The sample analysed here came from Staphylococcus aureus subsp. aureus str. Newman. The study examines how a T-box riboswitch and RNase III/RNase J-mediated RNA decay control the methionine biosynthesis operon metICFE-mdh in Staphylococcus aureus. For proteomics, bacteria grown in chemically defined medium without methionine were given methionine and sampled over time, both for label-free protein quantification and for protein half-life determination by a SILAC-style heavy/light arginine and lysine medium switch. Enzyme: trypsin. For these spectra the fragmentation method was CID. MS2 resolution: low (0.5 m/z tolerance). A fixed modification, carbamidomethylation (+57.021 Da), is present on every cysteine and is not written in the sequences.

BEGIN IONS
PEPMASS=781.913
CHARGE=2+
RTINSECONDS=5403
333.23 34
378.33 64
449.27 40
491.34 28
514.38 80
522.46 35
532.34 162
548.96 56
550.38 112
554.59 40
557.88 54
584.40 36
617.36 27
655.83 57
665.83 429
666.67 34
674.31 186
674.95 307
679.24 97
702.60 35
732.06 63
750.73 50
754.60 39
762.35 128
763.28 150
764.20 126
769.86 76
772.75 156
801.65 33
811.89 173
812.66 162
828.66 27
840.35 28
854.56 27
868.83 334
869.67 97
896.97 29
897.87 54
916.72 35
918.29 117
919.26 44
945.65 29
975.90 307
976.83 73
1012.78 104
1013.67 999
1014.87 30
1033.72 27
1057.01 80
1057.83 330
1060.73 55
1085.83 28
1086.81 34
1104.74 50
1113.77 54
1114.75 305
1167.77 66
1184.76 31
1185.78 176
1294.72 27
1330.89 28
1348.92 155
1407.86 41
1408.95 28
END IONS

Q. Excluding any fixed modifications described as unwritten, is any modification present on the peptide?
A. Yes. Modification(s): a heavy SILAC label on K13.

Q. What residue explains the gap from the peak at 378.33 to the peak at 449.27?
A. That is a gap of 70.94, so it matches alanine (A) (residue mass 71.04).

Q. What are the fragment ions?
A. 801.65 [y6]; 916.72 [y7 +D]; 1013.67 [y8 +P]; 1114.75 [y9 +T]; 557.88 [y9 2+]; 1185.78 [y10 +A]; 1348.92 [y11 +Y]; 674.95 [y11 2+]; 378.33 [b3 +TLY]; 449.27 [b4 +A]; 550.38 [b5 +T]; 762.35 [b7 +PD]; 1330.89 [y11-H2O]; 532.34 [b5-H2O]; 522.46 [a5]

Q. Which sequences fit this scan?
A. TLYATPDYELIQK[+8.0142], 0.99

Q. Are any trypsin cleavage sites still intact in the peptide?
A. No.

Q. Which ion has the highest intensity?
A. Ion y8 is the peak at m/z 1013.67: the last 8 residues (PDYELIQK), charge 1+.

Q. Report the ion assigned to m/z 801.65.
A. That peak, m/z 801.65, is y6: the last 6 residues (YELIQK), charge 1+.

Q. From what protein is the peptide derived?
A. Rqc2 homolog RqcH (rqcH, A0A0H3K7Q0), residues 549 to 561.